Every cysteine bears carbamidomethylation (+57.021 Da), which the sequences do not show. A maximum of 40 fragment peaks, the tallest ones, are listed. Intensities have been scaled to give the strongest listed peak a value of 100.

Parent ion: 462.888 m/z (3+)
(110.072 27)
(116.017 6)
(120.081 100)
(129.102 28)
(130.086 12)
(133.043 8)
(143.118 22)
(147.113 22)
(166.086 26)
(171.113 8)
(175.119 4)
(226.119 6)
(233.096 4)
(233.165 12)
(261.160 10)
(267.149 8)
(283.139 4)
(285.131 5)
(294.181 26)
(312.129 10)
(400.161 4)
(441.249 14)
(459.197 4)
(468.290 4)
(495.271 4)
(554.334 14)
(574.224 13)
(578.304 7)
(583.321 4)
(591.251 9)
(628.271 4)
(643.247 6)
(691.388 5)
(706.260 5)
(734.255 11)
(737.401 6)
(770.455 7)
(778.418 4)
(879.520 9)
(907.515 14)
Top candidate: SSHFDCVLFFK
Match probability: 99%
Next best: -
Theoretical neutral mass: 1385.6438 Da; Order not fixed by the main ion series: S1-H3
Fragment matches: 110.072: immonium H, 120.081: immonium F, 129.102: y1-H2O, 130.086: y1-NH3, 133.043: immonium C(cam), 147.113: y1, 233.165: LF-CO internal, 261.160: LF internal, 285.131: HF internal, 294.181: y2, 312.129: b3, 400.161: HFD internal, 441.249: y3, 459.197: b4, 554.334: y4, 574.224: b5, 706.260: a6, 734.255: b6

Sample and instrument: Species listed for the study: Spodoptera frugiperda and Trichoplusia ni. Conditions of this sample: strain: Sf21; material: cells; extract: tryptic peptides, high pH reversed-phase prefractionated; method: MaxQuant Andromeda peak list, HCD FTMS. Digestion protease: trypsin. Processing: isotope clusters collapsed and converted to charge 1; other peaks left as measured.